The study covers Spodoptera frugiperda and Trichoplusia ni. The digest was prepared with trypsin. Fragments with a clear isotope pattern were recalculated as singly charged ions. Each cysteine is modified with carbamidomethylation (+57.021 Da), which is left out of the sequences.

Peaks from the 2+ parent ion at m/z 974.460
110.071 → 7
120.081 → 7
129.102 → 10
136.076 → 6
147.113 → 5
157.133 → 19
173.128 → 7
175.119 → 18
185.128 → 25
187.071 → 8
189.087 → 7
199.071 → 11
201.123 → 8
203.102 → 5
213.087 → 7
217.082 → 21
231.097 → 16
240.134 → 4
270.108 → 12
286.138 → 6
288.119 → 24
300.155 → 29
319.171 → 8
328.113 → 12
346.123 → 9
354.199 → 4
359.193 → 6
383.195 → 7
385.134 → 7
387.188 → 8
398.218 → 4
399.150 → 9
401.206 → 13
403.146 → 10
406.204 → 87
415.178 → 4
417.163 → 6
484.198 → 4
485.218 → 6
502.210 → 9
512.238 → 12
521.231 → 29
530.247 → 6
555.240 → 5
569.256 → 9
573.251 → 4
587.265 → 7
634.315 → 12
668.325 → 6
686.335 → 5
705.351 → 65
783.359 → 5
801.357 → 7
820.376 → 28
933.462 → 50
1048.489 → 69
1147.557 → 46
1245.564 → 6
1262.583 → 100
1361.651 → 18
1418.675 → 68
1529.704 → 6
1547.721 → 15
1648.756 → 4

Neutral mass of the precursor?
Neutral mass: 1946.905 Da; formula: (m/z − 1.00728) × 2.

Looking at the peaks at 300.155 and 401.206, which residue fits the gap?
The gap amounts to 101.051; the matching residue is threonine (T) at residue mass 101.048.

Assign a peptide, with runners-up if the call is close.
#1 LADTEGVDVDLDAIDSGSR (prob. 99%)

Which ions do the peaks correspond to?
- 157.133: a2
- 175.119: y1
- 185.128: b2
- 187.071: AD internal
- 189.087: DT-CO internal
- 199.071: DT-H2O internal
- 203.102: TE-CO internal
- 213.087: TE-H2O internal
- 217.082: DT internal
- 231.097: TE internal
- 270.108: ADT-H2O internal
- 286.138: EGV internal
- 288.119: ADT internal
- 300.155: b3
- 319.171: y3
- 328.113: DTE-H2O internal
- 346.123: DTE internal
- 383.195: b4-H2O
- 387.188: TEGV internal
- 401.206: b4
- 403.146: DTEG internal
- 406.204: y4
- 415.178: DLDA internal
- 417.163: ADTE internal
- 512.238: b5-H2O
- 521.231: y5
- 530.247: b5
- 569.256: b6-H2O
- 587.265: b6
- 634.315: y6
- 668.325: b7-H2O
- 686.335: b7
- 705.351: y7
- 801.357: b8
- 820.376: y8
- 933.462: y9
- 1048.489: y10
- 1147.557: y11
- 1245.564: y12-NH3
- 1262.583: y12
- 1361.651: y13
- 1418.675: y14
- 1529.704: y15-H2O
- 1547.721: y15
- 1648.756: y16

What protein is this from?
LOW QUALITY PROTEIN: supervillin (LOC118272387, A0A9R0ETN1, Spodoptera frugiperda), residues 2143 to 2161 (not unique: other genes encoding it, 1).

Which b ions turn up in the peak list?
b2, b3, b4, b5, b6, b7 and b8.